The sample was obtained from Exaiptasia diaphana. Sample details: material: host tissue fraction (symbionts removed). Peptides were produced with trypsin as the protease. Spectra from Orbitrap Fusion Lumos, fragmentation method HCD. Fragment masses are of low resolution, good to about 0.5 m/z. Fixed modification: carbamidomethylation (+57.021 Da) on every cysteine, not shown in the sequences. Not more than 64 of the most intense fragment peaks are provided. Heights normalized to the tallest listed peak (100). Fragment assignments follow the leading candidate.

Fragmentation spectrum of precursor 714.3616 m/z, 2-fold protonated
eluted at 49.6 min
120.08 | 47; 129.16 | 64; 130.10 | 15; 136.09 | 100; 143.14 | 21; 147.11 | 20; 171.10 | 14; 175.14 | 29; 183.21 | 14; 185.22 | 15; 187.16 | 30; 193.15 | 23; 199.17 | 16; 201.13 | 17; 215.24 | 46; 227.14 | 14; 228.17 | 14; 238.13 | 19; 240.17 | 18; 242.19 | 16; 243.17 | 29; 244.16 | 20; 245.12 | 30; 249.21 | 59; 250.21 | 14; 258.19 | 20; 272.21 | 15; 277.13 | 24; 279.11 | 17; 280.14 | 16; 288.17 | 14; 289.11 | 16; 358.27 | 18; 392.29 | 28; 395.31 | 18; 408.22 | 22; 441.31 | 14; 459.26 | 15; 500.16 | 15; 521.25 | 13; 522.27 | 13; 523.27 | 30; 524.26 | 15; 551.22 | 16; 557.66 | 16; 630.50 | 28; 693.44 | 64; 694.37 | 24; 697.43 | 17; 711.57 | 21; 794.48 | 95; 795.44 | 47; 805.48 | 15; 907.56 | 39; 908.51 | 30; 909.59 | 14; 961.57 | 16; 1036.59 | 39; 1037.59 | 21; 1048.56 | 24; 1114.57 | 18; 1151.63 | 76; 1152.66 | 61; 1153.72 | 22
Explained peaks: Imm-Y 136.09; y7 794.48; y10 1151.63; y6 693.44; y10 M+1 1152.66; a2 249.21; y7 M+1 795.44; y8 907.56; y9 1036.59; y4 523.27; y1 175.14; b3 392.29; b2 277.13; y6 M+1 694.37; y9 M+1 1037.59; y3 395.31; b4 521.25
Candidates:
- LYDELTGIQYGR: confident, 99%
PTMs: none; Elemental formula: C64H98N16O21; Calculated monoisotopic mass: 1426.7092 Da; Precursor error: -0.4 ppm; Explained intensity: 44%; Bond coverage: 8 of 11; Measured neutral mass: 1426.709 Da; Order not shown by the fragments: L1-Y2, G7-I8, Y10-G11